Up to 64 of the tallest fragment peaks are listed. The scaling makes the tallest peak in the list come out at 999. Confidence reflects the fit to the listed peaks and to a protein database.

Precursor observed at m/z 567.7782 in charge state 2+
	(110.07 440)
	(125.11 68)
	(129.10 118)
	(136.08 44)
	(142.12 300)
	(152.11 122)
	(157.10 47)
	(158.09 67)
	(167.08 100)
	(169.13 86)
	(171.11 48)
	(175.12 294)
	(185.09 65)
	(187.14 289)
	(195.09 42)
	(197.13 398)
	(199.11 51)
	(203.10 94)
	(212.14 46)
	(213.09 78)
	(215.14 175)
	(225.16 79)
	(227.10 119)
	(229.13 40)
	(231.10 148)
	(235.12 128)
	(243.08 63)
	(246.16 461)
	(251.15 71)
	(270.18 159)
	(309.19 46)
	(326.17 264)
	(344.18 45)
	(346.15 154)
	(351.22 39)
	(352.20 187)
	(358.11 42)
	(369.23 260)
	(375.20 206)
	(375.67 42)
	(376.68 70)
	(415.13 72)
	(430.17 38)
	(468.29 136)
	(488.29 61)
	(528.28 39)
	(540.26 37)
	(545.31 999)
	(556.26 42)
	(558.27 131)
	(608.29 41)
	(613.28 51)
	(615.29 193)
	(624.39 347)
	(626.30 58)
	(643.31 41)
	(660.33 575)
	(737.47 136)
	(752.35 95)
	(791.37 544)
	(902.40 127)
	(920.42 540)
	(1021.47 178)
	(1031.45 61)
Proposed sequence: LTEMDGLEAR
Reliability: very high, 99%
Modified residues: none
Monoisotopic mass: 1133.5387 Da
Bond coverage: 9 of 9
From protein: Nuclear valosin-containing protein-like (NVL, O15381)
Species: Homo sapiens
Neutral mass: 1133.542 Da
Order not shown by the fragments: none
Peak assignments:
mz,ion
175.12,y(1)
246.16,y(2)
375.20,y(3)
488.29,y(4)
545.31,y(5)
660.33,y(6)
791.37,y(7)
920.42,y(8)
1021.47,y(9)
215.14,b(2)
344.18,b(3)
158.09,y(1)-NH3
229.13,y(2)-NH3
528.28,y(5)-NH3
643.31,y(6)-NH3
902.40,y(8)-H2O
197.13,b(2)-H2O
326.17,b(3)-H2O
187.14,a(2)
171.11,GL internal
203.10,TE-CO internal
213.09,TE-H2O internal
231.10,TE internal

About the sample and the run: The sample derives from Homo sapiens. Which fragmentation method? HCD.